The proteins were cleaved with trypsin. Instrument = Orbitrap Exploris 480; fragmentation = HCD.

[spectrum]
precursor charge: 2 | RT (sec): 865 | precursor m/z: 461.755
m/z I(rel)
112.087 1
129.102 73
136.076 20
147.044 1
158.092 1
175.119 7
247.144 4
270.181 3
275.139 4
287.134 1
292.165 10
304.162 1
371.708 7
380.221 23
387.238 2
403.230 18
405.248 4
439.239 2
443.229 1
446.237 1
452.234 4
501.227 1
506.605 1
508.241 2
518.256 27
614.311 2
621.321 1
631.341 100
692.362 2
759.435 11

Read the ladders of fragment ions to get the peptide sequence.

The neutral mass of the precursor (m/z 461.755, 2+) is 921.495 Da.

The y series is read from the C-terminus and starts from water plus a proton (19.018):
y1 175.119: +156.101 = R
y2 304.162: +129.043 = E
y3 403.230: +99.068 = V
y4 518.256: +115.026 = D
y5 631.341: +113.085 = L/I
y6 759.435: +128.094 = K
From: last y ion; to: whole peptide (MH+); difference: 163.07 = Y

b ladder, starting at 1.007 for a proton, read from the N-terminus:
b2 292.165: +291.158 = possibly K + Y
b3 405.248: +113.083 = L/I

The match is YKLDVER (calculated mass 921.492 Da). Caveat: nothing in these steps tells L from I.

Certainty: 99%
Interpreted peaks:
* 112.09 = immonium R-NH3
* 136.08 = immonium Y
* 158.09 = y1-NH3
* 175.12 = y1
* 275.14 = b2-NH3
* 287.13 = y2-NH3
* 292.17 = b2
* 304.16 = y2
* 371.71 = y6-NH3++
* 380.22 = y6++
* 387.24 = b3-H2O
* 403.23 = y3
* 405.25 = b3
* 501.23 = y4-NH3
* 518.26 = y4
* 614.31 = y5-NH3
* 631.34 = y5
* 759.44 = y6